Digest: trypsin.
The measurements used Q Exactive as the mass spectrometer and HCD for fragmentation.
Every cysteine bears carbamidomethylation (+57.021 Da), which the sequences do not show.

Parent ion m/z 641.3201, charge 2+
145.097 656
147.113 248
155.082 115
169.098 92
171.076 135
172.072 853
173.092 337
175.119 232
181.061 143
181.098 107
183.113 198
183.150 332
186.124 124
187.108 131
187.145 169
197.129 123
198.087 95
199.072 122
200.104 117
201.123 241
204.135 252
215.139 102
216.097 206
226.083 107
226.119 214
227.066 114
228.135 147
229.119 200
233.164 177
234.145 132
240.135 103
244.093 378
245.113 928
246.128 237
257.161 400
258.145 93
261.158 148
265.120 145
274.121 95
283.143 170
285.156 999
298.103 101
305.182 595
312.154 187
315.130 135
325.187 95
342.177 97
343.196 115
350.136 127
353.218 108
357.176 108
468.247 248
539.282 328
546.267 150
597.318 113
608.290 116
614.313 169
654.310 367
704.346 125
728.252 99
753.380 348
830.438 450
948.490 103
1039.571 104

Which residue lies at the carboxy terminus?
K, lysine.

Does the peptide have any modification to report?
Nope.

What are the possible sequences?
TAQDIVDAYTGK
Assignment confidence: very high, 99%

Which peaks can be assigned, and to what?
* 145.097 = a2
* 147.113 = y1
* 155.082 = b2-H2O
* 173.092 = b2
* 186.124 = y2-H2O
* 187.108 = y2-NH3
* 204.135 = y2
* 283.143 = b3-H2O
* 305.182 = y3
* 315.130 = int(AQD)
* 350.136 = int(DAY)
* 357.176 = int(QDI)
* 468.247 = y4
* 539.282 = y5
* 546.267 = y10-H2O++
* 654.310 = y6
* 753.380 = y7